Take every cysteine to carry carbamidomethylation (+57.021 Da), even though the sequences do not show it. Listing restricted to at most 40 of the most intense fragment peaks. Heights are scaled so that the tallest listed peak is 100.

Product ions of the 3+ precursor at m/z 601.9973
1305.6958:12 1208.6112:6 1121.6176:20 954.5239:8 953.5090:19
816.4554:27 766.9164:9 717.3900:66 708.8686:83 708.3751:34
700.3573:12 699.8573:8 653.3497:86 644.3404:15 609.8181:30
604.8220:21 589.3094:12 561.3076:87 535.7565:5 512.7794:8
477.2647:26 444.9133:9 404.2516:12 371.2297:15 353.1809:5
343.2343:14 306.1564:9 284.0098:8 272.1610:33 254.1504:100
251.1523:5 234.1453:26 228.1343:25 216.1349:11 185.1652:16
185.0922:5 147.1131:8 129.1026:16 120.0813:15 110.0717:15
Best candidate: ASIVQPSPAHVGQQGLSK, probability 99%
Modified residues: none; Monoisotopic mass: 1802.9639 Da; Error: +3.4 ppm; Matched intensity: 88%; Source protein: Transcriptional repressor p66-beta (GATAD2B, Q8WXI9); Species: Homo sapiens; Observed mass: 1802.970 Da; Order not fixed by the main ion series: A1-I3, G12-Q14, G15-L16
Explained peaks:
110.0717,H immonium
129.1026,y1-H2O
147.1131,y1
185.0922,internal PS
216.1349,y2-H2O
228.1343,internal VQ
234.1453,y2
254.1504,b3-H2O
272.1610,b3
306.1564,internal PAH
343.2343,a4
353.1809,internal PSPA
371.2297,b4
404.2516,y4
477.2647,y9^2+
512.7794,y10^2+
561.3076,y11^2+
589.3094,internal PSPAHV
604.8220,y12^2+
644.3404,y13-H2O^2+
653.3497,y13^2+
700.3573,y7-NH3
708.3751,y14-H2O^2+
708.8686,y14-NH3^2+
717.3900,y7
766.9164,y15^2+
816.4554,y8
953.5090,y9
1121.6176,y11
1305.6958,y13

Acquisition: The biological source of the sample is Homo sapiens. MS2 fragmentation method: HCD.